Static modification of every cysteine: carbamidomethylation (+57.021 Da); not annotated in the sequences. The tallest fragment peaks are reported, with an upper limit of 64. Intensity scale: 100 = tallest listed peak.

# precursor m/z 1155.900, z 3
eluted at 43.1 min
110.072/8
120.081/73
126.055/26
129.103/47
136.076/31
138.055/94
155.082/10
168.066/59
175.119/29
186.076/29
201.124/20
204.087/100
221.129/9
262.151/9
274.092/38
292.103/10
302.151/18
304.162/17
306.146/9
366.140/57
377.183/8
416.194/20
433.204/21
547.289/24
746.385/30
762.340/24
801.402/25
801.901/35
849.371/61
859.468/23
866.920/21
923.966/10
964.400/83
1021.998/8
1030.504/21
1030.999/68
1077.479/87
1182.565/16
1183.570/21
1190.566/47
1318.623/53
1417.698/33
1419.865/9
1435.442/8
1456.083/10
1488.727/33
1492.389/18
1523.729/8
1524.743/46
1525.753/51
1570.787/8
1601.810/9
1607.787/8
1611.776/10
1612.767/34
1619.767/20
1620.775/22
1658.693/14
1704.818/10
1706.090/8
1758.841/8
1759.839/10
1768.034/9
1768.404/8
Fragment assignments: {"y9": 1077.479, "y8": 964.400, "imm F": 120.081, "y7": 849.371, "y11": 1318.623, "y10": 1190.566, "y13": 1488.727, "y12": 1417.698, "b8": 746.385, "y1": 175.119, "y6": 762.340, "b6": 547.289, "b9": 859.468, "y14 iso1": 1620.775, "y3": 433.204, "b5-H2O": 416.194, "y14": 1619.767, "y2": 304.162, "b3": 306.146, "b4": 377.183}
Best match: SFAAGIQALGGTNINDAMLMAVQLLDSSNQEER at M+1
Estimated probability: 85%
Modifications: none
Calculated monoisotopic mass: 3463.6712 Da
Matched intensity: 40%
Backbone bonds with an ion: 17 of 32
From protein: Inter-alpha-trypsin inhibitor heavy chain H4 (ITIH4, Q14624)
Species: Homo sapiens
Neutral mass: 3464.678 Da (M+1 peak)
Stretches of unproven order: S1-A3, G5-I6, Q7-A8, G10-L19, S28-Q30

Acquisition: The sample analysed here came from Homo sapiens. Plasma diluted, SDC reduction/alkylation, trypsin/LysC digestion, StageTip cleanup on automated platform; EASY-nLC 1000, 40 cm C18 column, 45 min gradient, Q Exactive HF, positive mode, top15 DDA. The sample: material: blood plasma; clinical group: obesity; extract: undepleted plasma digest. The proteins were cleaved with trypsin. Fragmented using HCD.